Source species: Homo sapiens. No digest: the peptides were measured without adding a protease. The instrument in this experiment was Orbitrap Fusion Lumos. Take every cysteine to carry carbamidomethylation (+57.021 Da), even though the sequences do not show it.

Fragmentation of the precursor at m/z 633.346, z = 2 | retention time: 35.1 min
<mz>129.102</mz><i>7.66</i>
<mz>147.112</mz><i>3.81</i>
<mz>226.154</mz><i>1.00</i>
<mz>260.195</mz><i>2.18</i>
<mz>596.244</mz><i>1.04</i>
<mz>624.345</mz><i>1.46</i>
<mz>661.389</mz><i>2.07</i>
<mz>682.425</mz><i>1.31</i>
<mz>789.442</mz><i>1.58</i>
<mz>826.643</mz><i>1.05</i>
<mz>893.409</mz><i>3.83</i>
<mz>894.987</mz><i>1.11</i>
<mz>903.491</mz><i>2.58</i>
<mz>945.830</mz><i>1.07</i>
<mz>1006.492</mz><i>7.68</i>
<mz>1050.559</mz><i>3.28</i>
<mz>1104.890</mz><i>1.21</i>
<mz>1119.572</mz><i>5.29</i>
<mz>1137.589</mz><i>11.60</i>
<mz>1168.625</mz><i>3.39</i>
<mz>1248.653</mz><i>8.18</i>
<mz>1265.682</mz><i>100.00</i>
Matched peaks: y1 +K 147.112; y2 +L 260.195; y6 661.389; y7 +Q 789.442; y8 +N 903.491; y9 +F 1050.559; y10 +S 1137.589; b8 893.409; b9 +L 1006.492; b10 +L 1119.572; y1-18 129.102; p-18^2+ 624.345; p 1265.682
Match: KSFNQSSNLLK
Match confidence: 99%
Next best: nothing close
Matched intensity: 89%; Cleavages seen: 8 of 10; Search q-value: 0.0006; Protein's organism: Homo sapiens; Neutral mass: 1264.677 Da; Order not shown by the fragments: S6-N8